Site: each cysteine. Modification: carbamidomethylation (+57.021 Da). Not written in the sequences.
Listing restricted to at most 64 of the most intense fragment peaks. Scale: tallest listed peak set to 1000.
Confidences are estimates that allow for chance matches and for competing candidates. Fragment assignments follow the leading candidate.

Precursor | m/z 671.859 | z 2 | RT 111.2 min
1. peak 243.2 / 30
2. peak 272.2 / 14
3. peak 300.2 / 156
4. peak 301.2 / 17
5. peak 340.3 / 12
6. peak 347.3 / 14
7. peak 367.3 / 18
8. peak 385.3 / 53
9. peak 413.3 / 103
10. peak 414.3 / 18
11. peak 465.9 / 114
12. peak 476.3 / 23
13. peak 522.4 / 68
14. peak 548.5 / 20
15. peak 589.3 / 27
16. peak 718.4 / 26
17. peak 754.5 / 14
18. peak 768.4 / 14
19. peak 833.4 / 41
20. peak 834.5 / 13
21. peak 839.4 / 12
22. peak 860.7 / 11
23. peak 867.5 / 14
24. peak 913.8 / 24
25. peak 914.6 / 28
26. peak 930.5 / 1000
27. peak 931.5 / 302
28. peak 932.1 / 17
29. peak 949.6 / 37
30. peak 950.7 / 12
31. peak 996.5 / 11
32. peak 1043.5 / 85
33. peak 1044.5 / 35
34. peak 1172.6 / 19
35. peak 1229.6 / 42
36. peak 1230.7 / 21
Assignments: 347.3 y(3) | 476.3 y(4) | 589.3 y(5) | 718.4 y(6) | 833.4 y(7) | 930.5 y(8) | 465.9 y(8)^2 | 1043.5 y(9) | 522.4 y(9)^2 | 1229.6 y(11) | 300.2 b(3) | 413.3 b(4) | 867.5 b(8) | 996.5 b(9) | 243.2 y(2)-NH3 | 385.3 a(4) | 414.3 b(4) M+1 | 834.5 y(7) M+1 | 931.5 y(8) M+1 | 1044.5 y(9) M+1 | 1230.7 y(11) M+1
Proposed sequence: IGELPDEIESIK
Match confidence: very strong
Alternative assignments: none
Modifications: none; Calculated monoisotopic mass: 1341.7028 Da; Matched intensity: 89%; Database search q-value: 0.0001; Organism: Bdellovibrio bacteriovorus

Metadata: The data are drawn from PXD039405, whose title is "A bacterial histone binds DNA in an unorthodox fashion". Experimental condition: organism: Bdellovibrio bacteriovorus; material: cells; extract: sucrose gradient top fraction (soluble cytosolic proteins); method: LTQ Orbitrap Velos, CID, 120 min stepped gradient. Enzymatic digestion was performed using trypsin. Ion dissociation was performed by CID. Fragment tolerance: 0.5 m/z.